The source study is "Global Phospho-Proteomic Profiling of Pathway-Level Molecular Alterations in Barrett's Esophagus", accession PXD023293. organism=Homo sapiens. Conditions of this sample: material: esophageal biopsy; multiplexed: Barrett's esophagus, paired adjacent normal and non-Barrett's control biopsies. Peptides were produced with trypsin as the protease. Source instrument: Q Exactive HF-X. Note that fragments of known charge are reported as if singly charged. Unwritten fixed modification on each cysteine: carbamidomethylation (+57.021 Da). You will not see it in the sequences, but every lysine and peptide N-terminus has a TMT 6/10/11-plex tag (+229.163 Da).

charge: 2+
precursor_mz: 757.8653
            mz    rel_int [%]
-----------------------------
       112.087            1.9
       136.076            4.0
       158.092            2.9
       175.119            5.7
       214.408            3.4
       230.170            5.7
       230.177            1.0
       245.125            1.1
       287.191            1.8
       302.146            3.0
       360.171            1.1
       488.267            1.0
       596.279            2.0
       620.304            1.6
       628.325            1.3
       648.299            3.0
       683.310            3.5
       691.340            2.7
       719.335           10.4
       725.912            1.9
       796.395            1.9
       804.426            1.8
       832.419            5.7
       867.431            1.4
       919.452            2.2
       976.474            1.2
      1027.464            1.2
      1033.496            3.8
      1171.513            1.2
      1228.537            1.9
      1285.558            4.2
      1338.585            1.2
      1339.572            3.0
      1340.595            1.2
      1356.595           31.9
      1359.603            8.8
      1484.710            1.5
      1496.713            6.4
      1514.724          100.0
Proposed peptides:
  GGGSCAISGGYGSR	firm, 99%
Mods: only the fixed ones
Chemical formula: C58[13C]4H100N19[15N]O22S
Precursor mass error: +0.9 ppm
Backbone bonds with an ion: 10 of 13
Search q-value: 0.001
Peptide ends: one end was not made by the enzyme
Stretches of unproven order: G3-S4, Y11-S13
Ions assigned: 112.087: immonium R-NH3, 136.076: immonium Y, 158.092: y1-NH3, 175.119: y1, 230.170: cleaved tag, 245.125: y2-NH3, 287.191: b1, 302.146: y3-NH3, 488.267: b4, 596.279: y6, 620.304: a5, 648.299: b5, 683.310: y7, 691.340: a6, 719.335: b6, 796.395: y8, 804.426: a7, 832.419: b7, 867.431: y9, 919.452: b8, 976.474: b9, 1027.464: y10, 1033.496: b10, 1171.513: y12, 1228.537: y13, 1514.724: parent